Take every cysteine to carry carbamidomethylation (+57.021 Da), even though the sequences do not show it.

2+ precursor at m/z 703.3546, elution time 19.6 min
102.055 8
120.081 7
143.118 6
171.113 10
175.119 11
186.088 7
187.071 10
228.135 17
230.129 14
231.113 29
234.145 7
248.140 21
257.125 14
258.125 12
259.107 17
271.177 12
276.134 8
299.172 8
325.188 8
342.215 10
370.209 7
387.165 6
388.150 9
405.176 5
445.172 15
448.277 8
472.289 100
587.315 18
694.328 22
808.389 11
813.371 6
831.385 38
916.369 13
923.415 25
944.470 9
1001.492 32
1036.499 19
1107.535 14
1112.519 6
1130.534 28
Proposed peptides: {"LGGAALDCAETLSK": "confident"}
Modified residues: only the fixed ones; Precursor mass error: +2.0 ppm; Backbone bonds with an ion: 8 of 13; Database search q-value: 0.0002; Protein's organism: Vibrio cholerae
Peak annotations:
102.055 8 imm(E)
120.081 7 ?
143.118 6 a2+
171.113 10 b2+
175.119 11 ?
186.088 7 int. GGA
187.071 10 ?
228.135 17 b3+
230.129 14 ?
231.113 29 ?
234.145 7 y2+
248.140 21 ?
257.125 14 int. GGAA
258.125 12 ?
259.107 17 ?
271.177 12 a4+
276.134 8 ?
299.172 8 b4+
325.188 8 ?
342.215 10 a5+
370.209 7 b5+
387.165 6 ?
388.150 9 ?
405.176 5 ?
445.172 15 ?
448.277 8 y4+
472.289 100 ?
587.315 18 ?
694.328 22 ?
808.389 11 y7+
813.371 6 ?
831.385 38 ?
916.369 13 ?
923.415 25 y8+
944.470 9 ?
1001.492 32 ?
1036.499 19 y9+
1107.535 14 y10+
1112.519 6 ?
1130.534 28 ?

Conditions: Derived from Vibrio cholerae O1 biovar El Tor str. N16961. The sample: strain: N16961; material: membrane fraction; fraction: gel band 10. Proteins were digested with trypsin. Acquired on Orbitrap Fusion Lumos.